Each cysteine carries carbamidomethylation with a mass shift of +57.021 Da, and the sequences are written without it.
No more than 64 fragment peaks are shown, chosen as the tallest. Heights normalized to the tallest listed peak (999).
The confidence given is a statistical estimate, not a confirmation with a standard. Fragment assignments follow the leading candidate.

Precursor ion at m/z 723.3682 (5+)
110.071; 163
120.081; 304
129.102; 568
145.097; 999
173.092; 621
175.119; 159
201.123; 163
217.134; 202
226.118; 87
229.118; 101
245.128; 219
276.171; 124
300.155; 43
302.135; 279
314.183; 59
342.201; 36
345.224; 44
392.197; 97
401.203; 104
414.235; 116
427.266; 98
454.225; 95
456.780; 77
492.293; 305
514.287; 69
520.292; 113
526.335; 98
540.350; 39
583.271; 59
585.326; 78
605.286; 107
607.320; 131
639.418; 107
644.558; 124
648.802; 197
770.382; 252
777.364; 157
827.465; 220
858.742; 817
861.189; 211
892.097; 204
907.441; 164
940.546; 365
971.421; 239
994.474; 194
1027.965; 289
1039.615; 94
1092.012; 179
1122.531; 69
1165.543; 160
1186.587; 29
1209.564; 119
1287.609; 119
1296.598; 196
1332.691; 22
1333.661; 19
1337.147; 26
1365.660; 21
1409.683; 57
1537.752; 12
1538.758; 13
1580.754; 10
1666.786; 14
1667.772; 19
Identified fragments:
| m/z | ion |
|---|---|
| 175.119 | y1+ |
| 345.224 | y3+ |
| 492.293 | y4+ |
| 607.320 | y5+ |
| 770.382 | y6+ |
| 907.441 | y7+ |
| 454.225 | y7++ |
| 994.474 | y8+ |
| 1122.531 | y9+ |
| 1209.564 | y10+ |
| 605.286 | y10++ |
| 1296.598 | y11+ |
| 648.802 | y11++ |
| 1409.683 | y12+ |
| 1537.752 | y13+ |
| 1666.786 | y14+ |
| 971.421 | y16++ |
| 1027.965 | y17++ |
| 1092.012 | y18++ |
| 1165.543 | y19++ |
| 777.364 | y19+++ |
| 1287.609 | y21++ |
| 858.742 | y21+++ |
| 1337.147 | y22++ |
| 173.092 | b2+ |
| 302.135 | b3+ |
| 401.203 | b4+ |
| 514.287 | b5+ |
| 585.326 | b6+ |
| 827.465 | b8+ |
| 414.235 | b8++ |
| 940.546 | b9+ |
| 1039.615 | b10+ |
| 145.097 | a2+ |
| 201.123 | int. LS |
| 217.134 | int. PF-CO |
| 229.118 | int. EV |
| 245.128 | int. PF |
| 276.171 | int. FK |
| 300.155 | int. AEV |
| 314.183 | int. ANK |
| 342.201 | int. EVL |
| 392.197 | int. PFF |
| 427.266 | int. LANK |
| 520.292 | int. PFFK |
| 110.071 | Imm-H |
| 120.081 | Imm-F |
| 1538.758 | y13+ isotope |
Assignment: TAEVLANKIVPFFKLCDEQLSSQSHYDFGLR (high)
Modified residues: only the fixed ones; Elemental formula: C163H250N42O49S; Calculated monoisotopic mass: 3611.8083 Da; Mass error: -1.0 ppm; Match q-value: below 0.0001; Organism: Homo sapiens; Observed mass: 3611.805 Da; Order not fixed by the main ion series: T1-A2, N7-K8, P11-F12, C16-D17, G29-L30

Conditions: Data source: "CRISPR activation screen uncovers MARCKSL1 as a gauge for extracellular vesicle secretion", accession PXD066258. The sample comes from Homo sapiens. Peptides were generated by digestion with trypsin. The spectra were recorded with HCD fragmentation.